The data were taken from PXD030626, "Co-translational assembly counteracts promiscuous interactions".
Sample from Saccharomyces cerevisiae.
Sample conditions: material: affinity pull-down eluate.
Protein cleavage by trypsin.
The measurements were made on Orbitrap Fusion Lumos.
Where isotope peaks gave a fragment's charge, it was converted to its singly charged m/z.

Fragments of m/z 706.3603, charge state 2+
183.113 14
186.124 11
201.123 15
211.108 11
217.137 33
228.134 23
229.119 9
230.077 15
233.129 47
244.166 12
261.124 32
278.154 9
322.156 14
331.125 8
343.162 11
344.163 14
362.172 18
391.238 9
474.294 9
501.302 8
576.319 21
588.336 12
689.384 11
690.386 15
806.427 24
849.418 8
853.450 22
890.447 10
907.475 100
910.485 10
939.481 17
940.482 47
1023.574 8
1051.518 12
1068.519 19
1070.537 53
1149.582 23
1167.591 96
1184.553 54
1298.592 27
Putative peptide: LMPYTVMGQIMK (prob. 0.99)
Chemical formula: C63H106N14O16S3
Calculated monoisotopic mass: 1410.7073 Da
Intensity explained: 52%
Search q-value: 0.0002
From protein: PX domain-containing protein LEC1 (LEC1, Q06839)
Protein positions: 622-633
Species: Saccharomyces cerevisiae
Measured neutral mass: 1410.706 Da
Order not shown by the fragments: L1-M2, V6-M7, G8-Q9, M11-K12
Fragment matches: internal-TV-H2O = 183.113, internal-TV = 201.123, a2 = 217.137, y2-NH3 = 261.124, y2 = 278.154, internal-PYT-H2O = 344.163, internal-PYT = 362.172, y3 = 391.238, y5 = 576.319, y7 = 806.427, y8-NH3 = 890.447, y8 = 907.475, y9 = 1070.537, y10-H2O = 1149.582, y10 = 1167.591